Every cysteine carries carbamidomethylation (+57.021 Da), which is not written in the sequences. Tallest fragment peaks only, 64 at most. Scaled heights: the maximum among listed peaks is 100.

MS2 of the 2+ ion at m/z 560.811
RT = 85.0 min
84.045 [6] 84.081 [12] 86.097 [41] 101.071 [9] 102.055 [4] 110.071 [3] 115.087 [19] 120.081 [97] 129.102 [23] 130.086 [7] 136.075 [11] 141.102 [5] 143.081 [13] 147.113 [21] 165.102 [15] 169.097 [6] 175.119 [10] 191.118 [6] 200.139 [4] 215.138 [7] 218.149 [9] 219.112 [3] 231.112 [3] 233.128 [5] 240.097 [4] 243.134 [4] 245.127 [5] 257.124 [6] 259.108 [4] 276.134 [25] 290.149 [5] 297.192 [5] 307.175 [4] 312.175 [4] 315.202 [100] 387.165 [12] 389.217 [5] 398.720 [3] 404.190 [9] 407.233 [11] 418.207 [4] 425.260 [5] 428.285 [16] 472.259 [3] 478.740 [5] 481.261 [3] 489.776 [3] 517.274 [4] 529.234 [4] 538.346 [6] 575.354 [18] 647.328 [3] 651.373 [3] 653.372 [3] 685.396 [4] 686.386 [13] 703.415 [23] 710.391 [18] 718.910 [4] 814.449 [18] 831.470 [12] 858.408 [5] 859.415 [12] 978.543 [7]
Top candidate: AAFQQFLPAK
Reliability: high, 99%
Modifications: none | Chemical formula: C54H81N13O13 | Calculated mass: 1119.6077 Da | Explained intensity: 75% | Backbone bonds with an ion: 8 of 9 | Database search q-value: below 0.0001 | Source protein: L-lysine N6-monooxygenase MbtG (BATR1942_02540, A0ABM5LUN7) | Position in protein: 418-427 | Species: Bacillus atrophaeus | Residues whose order the peaks leave open: none
What each peak is:
84.045 [6](Imm-Q-NH3) 84.081 [12](Imm-K-NH3) 86.097 [41](Imm-L/I) 101.071 [9](Imm-Q) 102.055 [4](n/a) 110.071 [3](n/a) 115.087 [19](a2) 120.081 [97](Imm-F) 129.102 [23](y1-H2O) 130.086 [7](y1-NH3) 136.075 [11](n/a) 141.102 [5](int(PA-CO)) 143.081 [13](b2) 147.113 [21](y1) 165.102 [15](n/a) 169.097 [6](int(PA)) 175.119 [10](n/a) 191.118 [6](int(AF-CO)) 200.139 [4](y2-H2O) 215.138 [7](n/a) 218.149 [9](y2) 219.112 [3](int(AF)) 231.112 [3](n/a) 233.128 [5](n/a) 240.097 [4](n/a) 243.134 [4](n/a) 245.127 [5](n/a) 257.124 [6](int(QQ)) 259.108 [4](n/a) 276.134 [25](int(FQ)) 290.149 [5](b3) 297.192 [5](y3-H2O) 307.175 [4](n/a) 312.175 [4](n/a) 315.202 [100](y3) 387.165 [12](n/a) 389.217 [5](int(QFL)) 398.720 [3](n/a) 404.190 [9](int(FQQ)) 407.233 [11](n/a) 418.207 [4](b4) 425.260 [5](n/a) 428.285 [16](y4) 472.259 [3](n/a) 478.740 [5](n/a) 481.261 [3](y8-NH3++) 489.776 [3](y8++) 517.274 [4](int(QQFL)) 529.234 [4](b5-NH3) 538.346 [6](n/a) 575.354 [18](y5) 647.328 [3](n/a) 651.373 [3](n/a) 653.372 [3](n/a) 685.396 [4](n/a) 686.386 [13](y6-NH3) 703.415 [23](y6) 710.391 [18](n/a) 718.910 [4](n/a) 814.449 [18](y7-NH3) 831.470 [12](y7) 858.408 [5](n/a) 859.415 [12](n/a) 978.543 [7](y8)

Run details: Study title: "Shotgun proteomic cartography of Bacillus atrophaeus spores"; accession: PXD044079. Sample from Bacillus atrophaeus ATCC 9372. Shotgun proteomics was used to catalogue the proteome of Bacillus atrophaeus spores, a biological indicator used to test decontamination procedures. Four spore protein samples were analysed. Protein digestion was performed with trypsin. Recorded on Q Exactive HF.